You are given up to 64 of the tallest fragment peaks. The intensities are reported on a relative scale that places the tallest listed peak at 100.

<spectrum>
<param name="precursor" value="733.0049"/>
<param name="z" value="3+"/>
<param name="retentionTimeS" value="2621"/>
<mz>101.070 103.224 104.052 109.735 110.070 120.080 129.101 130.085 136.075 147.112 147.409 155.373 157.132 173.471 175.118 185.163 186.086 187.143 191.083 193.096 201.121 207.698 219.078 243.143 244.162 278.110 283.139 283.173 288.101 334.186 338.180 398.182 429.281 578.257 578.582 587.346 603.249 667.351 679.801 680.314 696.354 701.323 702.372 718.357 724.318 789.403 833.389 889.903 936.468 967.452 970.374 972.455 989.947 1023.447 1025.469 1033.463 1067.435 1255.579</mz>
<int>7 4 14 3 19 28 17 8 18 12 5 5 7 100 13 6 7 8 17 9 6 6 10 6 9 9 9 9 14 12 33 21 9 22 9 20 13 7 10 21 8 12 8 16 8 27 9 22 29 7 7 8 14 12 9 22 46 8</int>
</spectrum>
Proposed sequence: MSSIGGHSGDFGQFSDTGPGKK
Match confidence: highly likely
Runners-up: none
Molecular formula: C93H141N27O33S
Error: +1.0 ppm
Matched intensity: 38%
Source protein: Peripherin (ROHU_029982, A0A498M1K6)
Residues: 397-418
Order not fixed by the main ion series: S3-I4, G5-Q13, T17-G18, P19-K21
Fragment annotation: 147.112 (y1) | 429.281 (y4) | 587.346 (y6) | 702.372 (y7) | 789.403 (y8) | 936.468 (y9) | 889.903 (y18++) | 989.947 (y20++) | 1033.463 (y21++) | 219.078 (b2) | 129.101 (y1-H2O) | 130.085 (y1-NH3) | 288.101 (b3-H2O) | 191.083 (a2) | 278.110 (a3) | 283.173 (internal PGK) | 101.070 (immonium Q) | 104.052 (immonium M) | 110.070 (immonium H) | 120.080 (immonium F)

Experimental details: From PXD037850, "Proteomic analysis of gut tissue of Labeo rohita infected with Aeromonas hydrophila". Biological source: Labeo rohita. Experimental condition: material: intestine tissue; treatment: vehicle (PBS injection); time: 48 hours post infection. Protease used: trypsin. Instrument: Orbitrap Fusion (fragmentation by HCD).